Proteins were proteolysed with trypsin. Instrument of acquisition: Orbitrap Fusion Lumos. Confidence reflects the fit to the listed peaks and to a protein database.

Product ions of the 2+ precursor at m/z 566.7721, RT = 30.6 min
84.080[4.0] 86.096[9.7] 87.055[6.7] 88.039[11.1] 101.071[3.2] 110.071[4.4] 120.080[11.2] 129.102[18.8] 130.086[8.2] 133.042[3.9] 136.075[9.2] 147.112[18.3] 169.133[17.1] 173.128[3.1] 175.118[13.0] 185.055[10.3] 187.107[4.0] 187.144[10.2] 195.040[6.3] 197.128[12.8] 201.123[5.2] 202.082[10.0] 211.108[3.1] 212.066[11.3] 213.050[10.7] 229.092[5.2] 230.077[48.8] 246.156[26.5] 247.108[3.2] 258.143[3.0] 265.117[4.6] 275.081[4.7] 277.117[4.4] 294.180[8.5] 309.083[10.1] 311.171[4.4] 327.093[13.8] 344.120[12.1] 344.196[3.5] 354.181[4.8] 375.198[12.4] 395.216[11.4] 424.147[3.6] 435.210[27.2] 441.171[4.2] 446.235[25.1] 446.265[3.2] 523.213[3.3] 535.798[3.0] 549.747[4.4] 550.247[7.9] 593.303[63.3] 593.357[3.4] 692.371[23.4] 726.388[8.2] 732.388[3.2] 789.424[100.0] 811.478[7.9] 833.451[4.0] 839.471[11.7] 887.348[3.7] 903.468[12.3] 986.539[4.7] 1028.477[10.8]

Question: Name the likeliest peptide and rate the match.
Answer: DNNPVFAEAR - 0.99

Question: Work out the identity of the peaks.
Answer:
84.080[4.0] [unassigned] 86.096[9.7] [unassigned] 87.055[6.7] [imm N] 88.039[11.1] [a1+] 101.071[3.2] [unassigned] 110.071[4.4] [unassigned] 120.080[11.2] [imm F] 129.102[18.8] [unassigned] 130.086[8.2] [unassigned] 133.042[3.9] [unassigned] 136.075[9.2] [unassigned] 147.112[18.3] [unassigned] 169.133[17.1] [PV-CO internal] 173.128[3.1] [unassigned] 175.118[13.0] [y1+] 185.055[10.3] [unassigned] 187.107[4.0] [unassigned] 187.144[10.2] [unassigned] 195.040[6.3] [unassigned] 197.128[12.8] [PV internal] 201.123[5.2] [unassigned] 202.082[10.0] [a2+] 211.108[3.1] [unassigned] 212.066[11.3] [b2-H2O+] 213.050[10.7] [b2-NH3+] 229.092[5.2] [NN internal] 230.077[48.8] [b2+] 246.156[26.5] [y2+] 247.108[3.2] [unassigned] 258.143[3.0] [unassigned] 265.117[4.6] [unassigned] 275.081[4.7] [unassigned] 277.117[4.4] [unassigned] 294.180[8.5] [unassigned] 309.083[10.1] [unassigned] 311.171[4.4] [NPV internal] 327.093[13.8] [b3-NH3+] 344.120[12.1] [b3+] 344.196[3.5] [PVF internal] 354.181[4.8] [unassigned] 375.198[12.4] [y3+] 395.216[11.4] [y7++] 424.147[3.6] [b4-NH3+] 435.210[27.2] [unassigned] 441.171[4.2] [b4+] 446.235[25.1] [y4+] 446.265[3.2] [unassigned] 523.213[3.3] [b5-NH3+] 535.798[3.0] [unassigned] 549.747[4.4] [unassigned] 550.247[7.9] [unassigned] 593.303[63.3] [y5+] 593.357[3.4] [unassigned] 692.371[23.4] [y6+] 726.388[8.2] [unassigned] 732.388[3.2] [unassigned] 789.424[100.0] [y7+] 811.478[7.9] [unassigned] 833.451[4.0] [unassigned] 839.471[11.7] [unassigned] 887.348[3.7] [unassigned] 903.468[12.3] [y8+] 986.539[4.7] [unassigned] 1028.477[10.8] [unassigned]

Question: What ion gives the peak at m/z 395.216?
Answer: m/z 395.216 is due to y7++, that is, the last 7 residues (PVFAEAR), charge 2+.

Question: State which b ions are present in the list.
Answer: b2, b3 and b4.

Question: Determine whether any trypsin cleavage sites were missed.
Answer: Zero.